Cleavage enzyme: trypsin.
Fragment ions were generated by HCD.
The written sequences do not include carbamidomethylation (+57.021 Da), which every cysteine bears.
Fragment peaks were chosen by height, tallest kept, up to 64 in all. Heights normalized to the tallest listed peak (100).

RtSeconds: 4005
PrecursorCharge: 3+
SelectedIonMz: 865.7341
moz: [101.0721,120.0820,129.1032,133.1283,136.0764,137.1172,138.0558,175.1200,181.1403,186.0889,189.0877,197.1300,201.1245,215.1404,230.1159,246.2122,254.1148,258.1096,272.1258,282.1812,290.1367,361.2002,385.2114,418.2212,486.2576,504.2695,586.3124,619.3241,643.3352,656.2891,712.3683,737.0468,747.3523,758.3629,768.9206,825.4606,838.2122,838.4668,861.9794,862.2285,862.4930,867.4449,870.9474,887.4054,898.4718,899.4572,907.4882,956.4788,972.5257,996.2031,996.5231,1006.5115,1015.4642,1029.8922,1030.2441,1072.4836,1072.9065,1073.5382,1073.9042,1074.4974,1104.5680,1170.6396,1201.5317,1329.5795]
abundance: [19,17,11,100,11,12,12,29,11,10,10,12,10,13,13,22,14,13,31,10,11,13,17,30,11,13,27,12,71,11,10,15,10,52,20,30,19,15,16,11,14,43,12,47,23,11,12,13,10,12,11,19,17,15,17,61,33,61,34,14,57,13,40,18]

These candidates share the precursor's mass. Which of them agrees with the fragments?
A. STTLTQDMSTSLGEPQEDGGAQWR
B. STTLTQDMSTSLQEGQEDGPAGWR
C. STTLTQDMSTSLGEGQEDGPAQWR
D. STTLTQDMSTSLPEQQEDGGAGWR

It's B: STTLTQDMSTSLQEGQEDGPAGWR. Totals of matched b and y ions: 7 for A, 15 for B, 7 for C and 8 for D.

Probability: 99%
What each peak is: y1 175.1200, y2 361.2002, y3 418.2212, y5 586.3124, y6 643.3352, y7 758.3629, y8 887.4054, y9 1015.4642, y10 1072.4836, y11 1201.5317, y12 1329.5795, b2 189.0877, b3 290.1367, b5 504.2695, b7 747.3523, y12-H2O++ 656.2891, b3-H2O 272.1258, b4-H2O 385.2114, b5-H2O 486.2576, imm(Q) 101.0721